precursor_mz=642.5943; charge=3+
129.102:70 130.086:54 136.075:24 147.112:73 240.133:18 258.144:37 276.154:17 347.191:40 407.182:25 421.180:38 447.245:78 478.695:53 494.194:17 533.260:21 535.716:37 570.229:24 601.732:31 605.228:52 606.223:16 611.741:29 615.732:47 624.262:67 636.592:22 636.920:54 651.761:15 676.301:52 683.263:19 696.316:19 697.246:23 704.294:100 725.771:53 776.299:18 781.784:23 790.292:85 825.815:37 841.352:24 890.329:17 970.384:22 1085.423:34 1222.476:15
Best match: RC(cam)C(cam)QVHDNC(cam)YGEAEK
ID confidence: confident
Formula: C75H116N26O28S3 | Theoretical neutral mass: 1924.7615 Da | Explained intensity: 77% | Backbone bonds with an ion: 11 of 14 | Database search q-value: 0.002 | Peptide ends: one end was not made by the enzyme | Stretches of unproven order: R1-Q4
Annotation:
129.102 70 y1-H2O
130.086 54 y1-NH3
136.075 24 immonium Y
147.112 73 y1
240.133 18 unassigned
258.144 37 y2-H2O
276.154 17 y2
347.191 40 y3
407.182 25 unassigned
421.180 38 b6++
447.245 78 unassigned
478.695 53 b7++
494.194 17 unassigned
533.260 21 y5
535.716 37 b8++
570.229 24 unassigned
601.732 31 unassigned
605.228 52 b4
606.223 16 unassigned
611.741 29 y10++
615.732 47 b9++
624.262 67 unassigned
636.592 22 parent-H2O+++
636.920 54 parent-NH3+++
651.761 15 unassigned
676.301 52 a5
683.263 19 unassigned
696.316 19 y6
697.246 23 unassigned
704.294 100 b5
725.771 53 b11++
776.299 18 unassigned
781.784 23 b12-NH3++
790.292 85 b12++
825.815 37 b13++
841.352 24 b6
890.329 17 b14++
970.384 22 y8
1085.423 34 y9
1222.476 15 y10

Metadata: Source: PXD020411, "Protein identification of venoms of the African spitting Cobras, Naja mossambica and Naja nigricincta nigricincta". Species in the dataset: Naja mossambica and Naja nigricincta nigricincta. Experimental condition: material: venom; extract: unstained SDS-PAGE, in-gel trypsin digestion; method: DDA re-run with precursor exclusion list. The digest was prepared with trypsin.